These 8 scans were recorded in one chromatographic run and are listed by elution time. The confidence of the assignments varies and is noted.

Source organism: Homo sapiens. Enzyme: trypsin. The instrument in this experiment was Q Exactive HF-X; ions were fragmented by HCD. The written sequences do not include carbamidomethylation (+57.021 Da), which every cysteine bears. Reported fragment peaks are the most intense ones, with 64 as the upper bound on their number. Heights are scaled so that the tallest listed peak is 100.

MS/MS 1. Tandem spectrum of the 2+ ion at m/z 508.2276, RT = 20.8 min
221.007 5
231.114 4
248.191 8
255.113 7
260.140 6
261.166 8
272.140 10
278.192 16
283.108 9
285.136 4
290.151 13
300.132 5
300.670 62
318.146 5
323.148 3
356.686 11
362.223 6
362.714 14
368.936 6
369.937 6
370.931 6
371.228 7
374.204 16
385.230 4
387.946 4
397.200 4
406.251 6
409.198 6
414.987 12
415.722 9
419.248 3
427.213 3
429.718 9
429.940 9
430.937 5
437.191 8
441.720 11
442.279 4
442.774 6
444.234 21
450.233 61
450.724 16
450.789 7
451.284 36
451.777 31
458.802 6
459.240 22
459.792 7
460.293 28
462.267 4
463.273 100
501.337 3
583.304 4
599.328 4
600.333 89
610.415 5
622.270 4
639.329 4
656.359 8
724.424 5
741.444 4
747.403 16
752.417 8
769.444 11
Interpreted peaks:
y4+: 463.273
y5+: 600.333
y5++: 300.670
precursor-H3PO4++: 459.240
y6+: 747.403
y2+: 278.192
y6++: 374.204
y7-H3PO4++: 415.722
y2-NH3+: 261.166
y3+: 406.251
b3-H3PO4+: 318.146
y5-NH3+: 583.304
int. FH: 285.136
int. HGQ: 323.148
Interpretation: ST[Phospho]FHGQPR[Label:13C(6)]
Confidence: 60%
Could also be: S[Phospho]TFHGQPR[Label:13C(6)], 40%

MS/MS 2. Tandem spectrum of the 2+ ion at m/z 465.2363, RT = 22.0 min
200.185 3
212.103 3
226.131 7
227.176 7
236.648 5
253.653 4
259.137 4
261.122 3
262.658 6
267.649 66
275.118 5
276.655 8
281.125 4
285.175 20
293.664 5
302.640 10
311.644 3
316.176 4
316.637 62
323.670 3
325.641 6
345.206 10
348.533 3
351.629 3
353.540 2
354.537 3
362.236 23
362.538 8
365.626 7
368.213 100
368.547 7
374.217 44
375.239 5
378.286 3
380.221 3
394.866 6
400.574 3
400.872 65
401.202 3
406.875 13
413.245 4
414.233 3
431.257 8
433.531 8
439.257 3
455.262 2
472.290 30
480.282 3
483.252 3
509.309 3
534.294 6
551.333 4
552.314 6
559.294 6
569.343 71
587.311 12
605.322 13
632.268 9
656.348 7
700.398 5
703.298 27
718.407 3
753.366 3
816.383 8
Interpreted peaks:
y6+: 703.298
y3+: 362.236
y6-H3PO4+: 605.322
y3-NH3+: 345.206
y4-H3PO4+: 431.257
y7+: 816.383
b2+: 227.176
y7-H3PO4+: 718.407
Interpretation: IISSS[Phospho]PNK[Label:2H(4)]
Confidence: 15%
Could also be: IIS[Phospho]SSPNK[Label:2H(4)], 10%; IISS[Phospho]SPNK[Label:2H(4)], 5%

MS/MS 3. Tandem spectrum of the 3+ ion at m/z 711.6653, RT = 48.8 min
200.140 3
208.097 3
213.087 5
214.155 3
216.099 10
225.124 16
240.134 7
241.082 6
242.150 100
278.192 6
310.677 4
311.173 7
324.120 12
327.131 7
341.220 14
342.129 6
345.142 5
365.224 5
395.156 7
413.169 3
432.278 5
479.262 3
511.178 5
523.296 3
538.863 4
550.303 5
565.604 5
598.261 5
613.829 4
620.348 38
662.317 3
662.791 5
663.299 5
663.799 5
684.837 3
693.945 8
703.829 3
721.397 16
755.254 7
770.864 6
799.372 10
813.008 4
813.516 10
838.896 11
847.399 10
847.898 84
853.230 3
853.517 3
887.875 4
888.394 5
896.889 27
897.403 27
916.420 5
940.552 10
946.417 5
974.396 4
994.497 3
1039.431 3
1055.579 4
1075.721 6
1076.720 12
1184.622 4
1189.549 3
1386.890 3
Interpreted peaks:
b2+: 242.150
y17-H3PO4++: 847.898
y6+: 620.348
y17++: 896.889
y7+: 721.397
b2-NH3+: 225.124
b3+: 341.220
y9+: 940.552
y16-H3PO4++: 799.372
int. VPGG: 311.173
int. PGGD: 327.131
y2+: 278.192
y15-H3PO4++: 770.864
y17+++: 598.261
y18++: 946.417
y3+: 365.224
y11+: 1184.622
y17-H2O++: 887.875
y10+: 1055.579
y6++: 310.677
y13-H3PO4++: 684.837
y5+: 523.296
a2+: 214.155
y8+: 853.517
Interpretation: LQVPGGDS[Phospho]DEDSK[Label:2H(4)]TPSASPR[Label:13C(6)]
Confidence: 99%
PTMs: phosphorylation on S8, a SILAC label on K13 and a heavy SILAC label on R20; Chemical formula: C77[13C]6H132[2H]4N25O38P

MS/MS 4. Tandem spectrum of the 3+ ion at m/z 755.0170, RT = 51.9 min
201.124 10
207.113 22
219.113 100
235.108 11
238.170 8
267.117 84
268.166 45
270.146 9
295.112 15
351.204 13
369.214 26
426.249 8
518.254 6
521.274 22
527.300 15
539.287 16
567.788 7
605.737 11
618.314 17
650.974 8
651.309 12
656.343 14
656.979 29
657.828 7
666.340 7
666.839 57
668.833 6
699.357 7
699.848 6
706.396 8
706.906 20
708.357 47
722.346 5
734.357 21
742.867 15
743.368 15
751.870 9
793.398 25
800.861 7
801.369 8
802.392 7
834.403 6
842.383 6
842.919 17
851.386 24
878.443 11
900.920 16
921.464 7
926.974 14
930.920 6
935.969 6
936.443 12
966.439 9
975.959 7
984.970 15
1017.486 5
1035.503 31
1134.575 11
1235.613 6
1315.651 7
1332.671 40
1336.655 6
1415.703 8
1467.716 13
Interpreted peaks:
a2+: 267.117
y12++: 666.839
y13-H3PO4++: 708.357
int. PAV: 268.166
y12+: 1332.671
y9+: 1035.503
y18+++: 656.979
int. PAVT: 369.214
y7+: 793.398
y15++: 851.386
y11++: 618.314
y16++: 900.920
y5+: 527.300
y18++: 984.970
b2+: 295.112
y6+: 656.343
y17++: 936.443
y10+: 1134.575
int. VT: 201.124
y14-H3PO4++: 751.870
y2+: 238.170
y14++ iso1: 801.369
y13-H3PO4+: 1415.703
y4+: 426.249
y8+: 921.464
y14++: 800.861
y12-NH3+: 1315.651
y10++: 567.788
y15-H3PO4++: 802.392
y18-H2O++: 975.959
y12-H2O++: 657.828
y11+: 1235.613
y9++: 518.254
y15-H2O++: 842.383
y18-H3PO4++: 935.969
precursor-H3PO4+++: 722.346
y9-H2O+: 1017.486
Interpretation: YMPAVTST[Phospho]PTVNQHETSTSK[Label:2H(4)]
Confidence: 90%
Could also be: YMPAVTS[Phospho]TPTVNQHETSTSK[Label:2H(4)], 10%
PTMs: phosphorylation on T8 and a SILAC label on K20; Chemical formula: C92H144[2H]4N25O37PS

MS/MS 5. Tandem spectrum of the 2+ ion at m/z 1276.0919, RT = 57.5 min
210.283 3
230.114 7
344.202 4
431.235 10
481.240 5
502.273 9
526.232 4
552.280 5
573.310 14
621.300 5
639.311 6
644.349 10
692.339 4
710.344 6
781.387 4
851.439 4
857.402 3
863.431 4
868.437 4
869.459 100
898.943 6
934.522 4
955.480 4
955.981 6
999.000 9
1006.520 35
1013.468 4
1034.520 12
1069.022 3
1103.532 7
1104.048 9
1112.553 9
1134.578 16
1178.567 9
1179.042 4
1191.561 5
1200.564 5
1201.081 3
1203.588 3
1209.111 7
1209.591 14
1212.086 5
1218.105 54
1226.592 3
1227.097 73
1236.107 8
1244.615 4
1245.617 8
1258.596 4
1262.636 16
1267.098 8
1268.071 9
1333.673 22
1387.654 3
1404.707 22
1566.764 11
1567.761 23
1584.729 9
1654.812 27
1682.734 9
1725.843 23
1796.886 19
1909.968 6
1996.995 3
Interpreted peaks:
y8+: 869.459
precursor-H3PO4++: 1227.097
y9+: 1006.520
y15+: 1654.812
y14+: 1567.761
y16+: 1725.843
y13+: 1404.707
y12+: 1333.673
y17+: 1796.886
y11+: 1262.636
y10+: 1134.578
y5+: 573.310
y20++: 1034.520
y3+: 431.235
y6+: 644.349
b16-H3PO4+: 1584.729
y4+: 502.273
y22-H3PO4++: 1112.553
b16+: 1682.734
y19++: 999.000
y11-NH3+: 1245.617
precursor-H2O++: 1267.098
b2+: 230.114
y17++: 898.943
y18++ iso1: 955.981
y18+: 1909.968
b13-H3PO4+: 1191.561
y18++: 955.480
y11-H2O+: 1244.615
y16++: 863.431
y2+: 344.202
y8-H2O+: 851.439
y21-H3PO4++: 1069.022
y19+: 1996.995
Interpretation: TQSS[Phospho]ASLAASYAAQQHPQAAASYR[Label:13C(6)]
Confidence: 75%
Could also be: TQS[Phospho]SASLAASYAAQQHPQAAASYR[Label:13C(6)], 20%

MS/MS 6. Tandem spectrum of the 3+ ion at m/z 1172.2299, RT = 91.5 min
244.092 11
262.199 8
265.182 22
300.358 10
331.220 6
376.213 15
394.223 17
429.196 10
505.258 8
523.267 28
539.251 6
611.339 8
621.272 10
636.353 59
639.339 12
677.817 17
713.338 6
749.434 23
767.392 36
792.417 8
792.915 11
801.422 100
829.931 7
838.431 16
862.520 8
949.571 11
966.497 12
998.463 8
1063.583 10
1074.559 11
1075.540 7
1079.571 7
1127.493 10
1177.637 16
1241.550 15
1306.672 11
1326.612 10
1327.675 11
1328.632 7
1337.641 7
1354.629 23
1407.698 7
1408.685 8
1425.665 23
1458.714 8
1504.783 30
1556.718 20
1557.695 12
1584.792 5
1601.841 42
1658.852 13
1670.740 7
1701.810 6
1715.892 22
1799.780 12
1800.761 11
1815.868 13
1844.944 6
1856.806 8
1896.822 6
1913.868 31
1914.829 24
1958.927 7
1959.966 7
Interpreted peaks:
y14++: 801.422
y5+: 636.353
y14+: 1601.841
b6+: 767.392
b17+: 1913.868
y13+: 1504.783
y4+: 523.267
y6+: 749.434
b11+: 1354.629
b12+: 1425.665
y2+: 265.182
y16+: 1715.892
b13+: 1556.718
y3+: 394.223
b11++: 677.817
b7+: 838.431
y10+: 1177.637
y3-H2O+: 376.213
b10+: 1241.550
y15+: 1658.852
b17-H3PO4+: 1815.868
b5+: 639.339
b15+: 1799.780
y14-NH3++: 792.915
b12-H3PO4+: 1327.675
int. EN: 244.092
y11+: 1306.672
b10++: 621.272
b9+: 1127.493
y9+: 1063.583
b3+: 429.196
y4-H2O+: 505.258
y7+: 862.520
y14-H2O++: 792.417
b8+: 998.463
b13-H3PO4+: 1458.714
b2+: 262.199
b16+: 1856.806
a5+: 611.339
y15++: 829.931
b14+: 1670.740
y18+: 1958.927
b3-H3PO4+: 331.220
b12++: 713.338
b15-H3PO4+: 1701.810
b17-NH3+: 1896.822
y17+: 1844.944
int. PPTEN: 539.251
y14-NH3+: 1584.792
Interpretation: VR[Label:13C(6)]S[Phospho]PLQACENLAMNEGGPPTENNSLILEENK[Label:2H(4)]
Confidence: 99%
PTMs: a heavy SILAC label on R2, phosphorylation on S3 and a SILAC label on K31; Chemical formula: C136[13C]6H231[2H]4N42O55PS2

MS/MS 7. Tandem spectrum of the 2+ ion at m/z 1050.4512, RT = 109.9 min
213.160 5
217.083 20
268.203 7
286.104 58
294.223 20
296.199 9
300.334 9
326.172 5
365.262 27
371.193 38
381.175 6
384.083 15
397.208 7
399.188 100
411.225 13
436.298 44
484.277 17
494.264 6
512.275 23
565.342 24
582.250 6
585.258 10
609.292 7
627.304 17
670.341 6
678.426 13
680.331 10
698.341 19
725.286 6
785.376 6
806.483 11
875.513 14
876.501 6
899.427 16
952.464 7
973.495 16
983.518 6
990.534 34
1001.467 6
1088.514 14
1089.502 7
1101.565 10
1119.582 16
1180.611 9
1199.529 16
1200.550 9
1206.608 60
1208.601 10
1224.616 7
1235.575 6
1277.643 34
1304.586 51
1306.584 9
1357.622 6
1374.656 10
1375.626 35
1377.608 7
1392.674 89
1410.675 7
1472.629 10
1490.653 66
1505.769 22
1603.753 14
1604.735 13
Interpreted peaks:
b4-H3PO4+: 399.188
y13-H3PO4+: 1392.674
y13+: 1490.653
y11-H3PO4+: 1206.608
b3-H3PO4+: 286.104
y11+: 1304.586
y4+: 436.298
int. QLE: 371.193
y12+: 1375.626
y12-H3PO4+: 1277.643
y9-H3PO4+: 990.534
y3+: 365.262
y5+: 565.342
b5-H3PO4+: 512.275
y14-H3PO4+: 1505.769
b2+: 217.083
y2+: 294.223
b7-H3PO4+: 698.341
b6-H3PO4+: 627.304
y10-H3PO4+: 1119.582
b3+: 384.083
y9+: 1088.514
y8-H3PO4+: 875.513
y6+: 678.426
y7+: 806.483
y13-H2O+: 1472.629
y12-H2O+: 1357.622
b8-H3PO4+: 785.376
precursor-H3PO4++: 1001.467
Interpretation: SES[Phospho]LIDASEDS[Phospho]QLEAAIR[Label:13C(6)]
Confidence: 98%
PTMs: phosphorylation on S3, phosphorylation on S11 and a heavy SILAC label on R18; Chemical formula: C73[13C]6H134N22O40P2

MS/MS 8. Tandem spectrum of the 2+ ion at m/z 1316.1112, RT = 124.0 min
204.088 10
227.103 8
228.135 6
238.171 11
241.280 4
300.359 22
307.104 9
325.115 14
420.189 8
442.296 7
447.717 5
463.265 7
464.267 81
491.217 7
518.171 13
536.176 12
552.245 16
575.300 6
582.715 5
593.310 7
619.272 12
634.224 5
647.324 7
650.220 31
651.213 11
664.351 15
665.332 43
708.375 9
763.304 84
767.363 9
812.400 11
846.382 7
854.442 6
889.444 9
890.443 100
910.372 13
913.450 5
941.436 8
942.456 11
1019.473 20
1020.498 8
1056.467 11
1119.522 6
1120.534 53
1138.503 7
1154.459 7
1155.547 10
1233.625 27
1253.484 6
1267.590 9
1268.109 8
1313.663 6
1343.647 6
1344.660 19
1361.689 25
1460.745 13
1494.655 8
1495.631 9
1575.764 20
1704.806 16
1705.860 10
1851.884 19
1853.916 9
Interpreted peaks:
y8+: 890.443
b7-NH3+: 763.304
y4+: 464.267
y10+: 1120.534
b6-NH3+: 650.220
y11+: 1233.625
y12+: 1361.689
y14+: 1575.764
y9+: 1019.473
y16+: 1851.884
y12-NH3+: 1344.660
y15+: 1704.806
y6+: 664.351
y13+: 1460.745
b8-NH3+: 910.372
b5-NH3+: 536.176
y2+: 238.171
int. EP: 227.103
b13-NH3+: 1494.655
y6-NH3+: 647.324
b10-NH3+: 1154.459
y5+: 593.310
int. FEDV: 491.217
y12-H2O+: 1343.647
y5-H2O+: 575.300
int. LN: 228.135
Interpretation: QGSS[Phospho]LNLFEDVQITEPEAEPESK[Label:2H(4)]
Confidence: 50%
Could also be: QGS[Phospho]SLNLFEDVQITEPEAEPESK[Label:2H(4)], 45%